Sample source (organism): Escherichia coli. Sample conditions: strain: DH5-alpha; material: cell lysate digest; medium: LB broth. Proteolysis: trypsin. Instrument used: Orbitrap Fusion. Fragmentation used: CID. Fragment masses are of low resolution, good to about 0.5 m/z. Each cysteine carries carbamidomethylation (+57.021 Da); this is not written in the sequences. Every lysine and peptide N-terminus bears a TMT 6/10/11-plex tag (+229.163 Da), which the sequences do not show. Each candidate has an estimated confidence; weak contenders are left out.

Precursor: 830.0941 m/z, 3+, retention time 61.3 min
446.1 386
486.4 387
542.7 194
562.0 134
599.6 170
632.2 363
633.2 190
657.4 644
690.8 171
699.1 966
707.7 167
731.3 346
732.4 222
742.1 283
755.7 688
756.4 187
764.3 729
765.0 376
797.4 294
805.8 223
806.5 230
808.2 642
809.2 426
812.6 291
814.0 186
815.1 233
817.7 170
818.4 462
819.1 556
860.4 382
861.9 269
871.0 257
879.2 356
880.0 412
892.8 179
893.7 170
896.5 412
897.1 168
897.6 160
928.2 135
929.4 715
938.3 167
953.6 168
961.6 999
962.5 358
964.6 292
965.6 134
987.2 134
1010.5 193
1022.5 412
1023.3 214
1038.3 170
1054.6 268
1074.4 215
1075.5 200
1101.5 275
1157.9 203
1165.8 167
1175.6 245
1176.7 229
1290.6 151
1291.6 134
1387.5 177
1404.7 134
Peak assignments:
446.1	y4
632.2	y6 +AD
731.3	y7 +V
860.4	y8 +E
961.6	y9 +T
1074.4	y10 +L
1175.6	y11 +T
1290.6	y12 +D
1404.7	y13 +N
486.4	b7++
542.7	b8++ +L
657.4	b10++ +ND
707.7	b11++ +T
764.3	b12++ +L
815.1	b13++ +T
879.2	b14++ +E
929.4	b15++ +V
964.6	b16++ +A
1022.5	b17++ +D
1101.5	b19++ +GT
1157.9	b20++ +L
805.8	b13-H2O++
633.2	y6 isotope
962.5	y9 isotope
1176.7	y11 isotope
1291.6	y12 isotope
Possible identities: {"FAHSNGQLNDTLTEVADGTLR": "confident, 99%"}
Modifications: only the fixed ones | Chemical formula: C103[13C]4H171N30[15N]O37 | Theoretical neutral mass: 2487.2557 Da | Precursor error: +1.9 ppm | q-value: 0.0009 | Protein's organism: Escherichia coli | Stretches of unproven order: F1-Q7, G18-T19